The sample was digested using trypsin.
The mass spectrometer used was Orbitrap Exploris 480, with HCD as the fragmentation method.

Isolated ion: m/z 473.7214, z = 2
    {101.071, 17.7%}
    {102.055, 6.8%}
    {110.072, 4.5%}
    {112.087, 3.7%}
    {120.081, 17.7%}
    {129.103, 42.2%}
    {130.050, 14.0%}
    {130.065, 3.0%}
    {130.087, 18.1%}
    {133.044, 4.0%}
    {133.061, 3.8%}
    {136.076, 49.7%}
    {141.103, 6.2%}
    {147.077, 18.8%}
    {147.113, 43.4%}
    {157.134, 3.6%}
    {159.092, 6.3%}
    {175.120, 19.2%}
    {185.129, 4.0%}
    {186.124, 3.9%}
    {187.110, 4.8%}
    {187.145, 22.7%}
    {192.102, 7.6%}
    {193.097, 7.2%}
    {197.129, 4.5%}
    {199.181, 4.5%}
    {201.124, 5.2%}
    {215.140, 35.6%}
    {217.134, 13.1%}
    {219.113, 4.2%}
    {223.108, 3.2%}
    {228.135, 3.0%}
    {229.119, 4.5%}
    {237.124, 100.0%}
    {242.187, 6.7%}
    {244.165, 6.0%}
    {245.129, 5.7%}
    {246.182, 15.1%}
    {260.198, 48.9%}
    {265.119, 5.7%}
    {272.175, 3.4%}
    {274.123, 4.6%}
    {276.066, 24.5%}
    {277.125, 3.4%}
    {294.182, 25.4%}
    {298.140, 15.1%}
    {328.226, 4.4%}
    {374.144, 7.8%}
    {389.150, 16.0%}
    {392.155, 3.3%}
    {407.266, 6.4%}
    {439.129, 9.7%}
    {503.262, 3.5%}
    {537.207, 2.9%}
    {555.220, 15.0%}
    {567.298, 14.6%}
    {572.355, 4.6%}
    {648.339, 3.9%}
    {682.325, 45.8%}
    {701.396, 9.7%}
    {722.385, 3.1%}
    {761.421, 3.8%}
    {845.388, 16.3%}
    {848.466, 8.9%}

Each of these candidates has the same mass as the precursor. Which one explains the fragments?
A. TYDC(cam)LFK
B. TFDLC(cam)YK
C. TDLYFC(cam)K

A; TYDC(cam)LFK.

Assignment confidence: 0.99
Peak annotations:
m/z 147.113: y1
m/z 294.182: y2
m/z 407.266: y3
m/z 567.298: y4
m/z 682.325: y5
m/z 845.388: y6
m/z 265.119: b2
m/z 129.103: y1-18
m/z 130.087: y1-17
m/z 237.124: a2
m/z 274.123: int(C(cam)L)
m/z 276.066: int(DC(cam))
m/z 389.150: int(DC(cam)L)
m/z 439.129: int(YDC(cam))
m/z 120.081: imm F
m/z 133.044: imm C(cam)
m/z 136.076: imm Y